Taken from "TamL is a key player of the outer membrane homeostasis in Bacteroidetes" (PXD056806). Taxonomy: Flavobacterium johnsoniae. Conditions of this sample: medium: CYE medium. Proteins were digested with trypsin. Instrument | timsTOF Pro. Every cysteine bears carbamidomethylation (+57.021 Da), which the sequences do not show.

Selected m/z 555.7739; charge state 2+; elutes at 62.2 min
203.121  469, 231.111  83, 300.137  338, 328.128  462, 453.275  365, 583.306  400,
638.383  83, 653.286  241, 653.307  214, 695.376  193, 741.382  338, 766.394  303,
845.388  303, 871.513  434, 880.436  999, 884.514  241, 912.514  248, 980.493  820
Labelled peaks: 203.121 = a2; 328.128 = b3-NH3; 653.307 = y4; 766.394 = y5; 880.436 = y6
Best hit: MVNLEWYR
Confidence: 0.90
Alternative assignments: nothing close
Theoretical neutral mass: 1109.5328 Da
Precursor mass error: +0.4 ppm
Explained intensity: 37%
Backbone bonds with an ion: 3 of 7
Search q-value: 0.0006
Precursor neutral mass: 1109.533 Da
Order taken from the database: M1-V2, E5-R8